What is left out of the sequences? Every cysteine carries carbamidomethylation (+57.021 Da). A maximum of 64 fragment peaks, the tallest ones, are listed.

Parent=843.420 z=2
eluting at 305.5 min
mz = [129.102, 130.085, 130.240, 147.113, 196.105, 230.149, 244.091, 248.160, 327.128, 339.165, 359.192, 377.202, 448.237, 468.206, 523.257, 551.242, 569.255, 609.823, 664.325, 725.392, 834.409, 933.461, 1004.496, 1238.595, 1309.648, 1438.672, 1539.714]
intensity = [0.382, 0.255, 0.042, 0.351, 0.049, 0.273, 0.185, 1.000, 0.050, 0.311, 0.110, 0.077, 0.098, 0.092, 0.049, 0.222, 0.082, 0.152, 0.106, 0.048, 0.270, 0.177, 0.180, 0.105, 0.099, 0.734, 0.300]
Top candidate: [Gln->pyro-Glu]-QLNETLAAREEAETK [0.99]
Modified residues: cyclisation to pyroglutamate on the N-terminus
Chemical formula: C70H116N20O28
Matched intensity: 94%
Bonds covered: 9 of 14
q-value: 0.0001
From protein: Tropomyosin (TRIADDRAFT_60383, B3S827)
Position in protein: 105-119
Precursor neutral mass: 1684.825 Da
Stretches of unproven order: Q1-N3, A8-E11
Fragment ions: 248.160 = y2 | 1438.672 = b13 | 129.102 = y1-H2O | 147.113 = y1 | 339.165 = b3 | 1539.714 = b14 | 230.149 = y2-H2O | 834.409 = prec-H2O++ | 130.085 = y1-NH3 | 551.242 = b5-H2O | 244.091 = int(NE) | 1004.496 = y9 | 933.461 = y8 | 609.823 = y11++ | 359.192 = y3-H2O | 664.325 = b6-H2O | 1238.595 = b11 | 448.237 = y4 | 468.206 = b4 | 569.255 = b5 | 377.202 = y3

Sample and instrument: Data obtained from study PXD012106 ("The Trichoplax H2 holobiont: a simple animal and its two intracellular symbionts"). In terms of species, the sample is from Trichoplax sp. H2. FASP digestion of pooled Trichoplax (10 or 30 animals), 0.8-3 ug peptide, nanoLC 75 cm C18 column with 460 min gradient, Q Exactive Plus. The sample: material: whole animals. The sample was digested using trypsin. Fragmentation method: HCD.